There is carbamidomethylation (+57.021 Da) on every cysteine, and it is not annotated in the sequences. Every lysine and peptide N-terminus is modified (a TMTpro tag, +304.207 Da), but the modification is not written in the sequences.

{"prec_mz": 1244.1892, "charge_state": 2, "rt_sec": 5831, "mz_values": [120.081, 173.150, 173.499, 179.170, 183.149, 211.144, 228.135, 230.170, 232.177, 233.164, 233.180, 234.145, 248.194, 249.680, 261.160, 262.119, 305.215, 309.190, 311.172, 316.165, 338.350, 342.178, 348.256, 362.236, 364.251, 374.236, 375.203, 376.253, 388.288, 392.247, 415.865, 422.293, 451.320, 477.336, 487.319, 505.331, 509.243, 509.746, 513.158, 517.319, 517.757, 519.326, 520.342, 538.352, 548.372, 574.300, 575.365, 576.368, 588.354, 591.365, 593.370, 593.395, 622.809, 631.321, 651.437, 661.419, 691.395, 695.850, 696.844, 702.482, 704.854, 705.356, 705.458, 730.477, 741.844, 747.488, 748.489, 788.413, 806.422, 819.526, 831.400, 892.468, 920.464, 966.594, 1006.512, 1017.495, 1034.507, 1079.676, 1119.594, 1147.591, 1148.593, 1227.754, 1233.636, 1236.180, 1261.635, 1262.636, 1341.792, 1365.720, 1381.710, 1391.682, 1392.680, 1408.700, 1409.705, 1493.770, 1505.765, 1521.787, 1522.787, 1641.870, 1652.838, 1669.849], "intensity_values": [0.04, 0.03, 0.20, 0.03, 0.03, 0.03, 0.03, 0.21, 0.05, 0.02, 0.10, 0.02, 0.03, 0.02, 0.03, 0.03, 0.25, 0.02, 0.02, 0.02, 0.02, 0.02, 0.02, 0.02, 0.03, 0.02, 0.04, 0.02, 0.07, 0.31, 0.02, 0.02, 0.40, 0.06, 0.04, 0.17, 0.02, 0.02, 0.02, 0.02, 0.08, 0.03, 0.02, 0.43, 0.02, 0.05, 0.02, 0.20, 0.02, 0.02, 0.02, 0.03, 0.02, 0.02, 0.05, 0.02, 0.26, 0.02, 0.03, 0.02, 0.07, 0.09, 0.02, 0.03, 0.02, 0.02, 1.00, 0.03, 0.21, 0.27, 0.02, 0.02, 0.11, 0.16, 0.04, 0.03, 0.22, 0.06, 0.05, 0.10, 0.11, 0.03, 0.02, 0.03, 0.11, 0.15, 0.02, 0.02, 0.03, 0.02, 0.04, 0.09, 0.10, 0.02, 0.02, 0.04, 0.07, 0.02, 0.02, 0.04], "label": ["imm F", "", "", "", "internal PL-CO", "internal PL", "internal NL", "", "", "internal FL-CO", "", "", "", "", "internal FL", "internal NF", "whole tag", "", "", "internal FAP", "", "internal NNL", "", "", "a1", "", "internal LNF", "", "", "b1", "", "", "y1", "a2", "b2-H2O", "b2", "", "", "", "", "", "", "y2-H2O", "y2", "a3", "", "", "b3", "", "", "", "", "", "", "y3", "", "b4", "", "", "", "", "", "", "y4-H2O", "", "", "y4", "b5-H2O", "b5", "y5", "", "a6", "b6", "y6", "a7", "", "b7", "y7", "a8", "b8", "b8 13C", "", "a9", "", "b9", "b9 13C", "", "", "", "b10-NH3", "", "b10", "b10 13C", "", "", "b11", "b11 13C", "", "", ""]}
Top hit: SLADDNNLNFLFAPLSK (very strong, 99%)
Calculated mass: 2486.3666 Da
Precursor error: -1.1 ppm
Matched intensity: 74%
Stretches of unproven order: none

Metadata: The sample was taken from Rattus norvegicus. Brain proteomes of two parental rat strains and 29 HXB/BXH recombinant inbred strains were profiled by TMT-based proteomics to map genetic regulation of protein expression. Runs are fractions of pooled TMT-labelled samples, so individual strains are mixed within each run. Sample details: material: whole brain. Peptides were produced with trypsin as the protease. MS/MS on Orbitrap Fusion, fragmentation by HCD.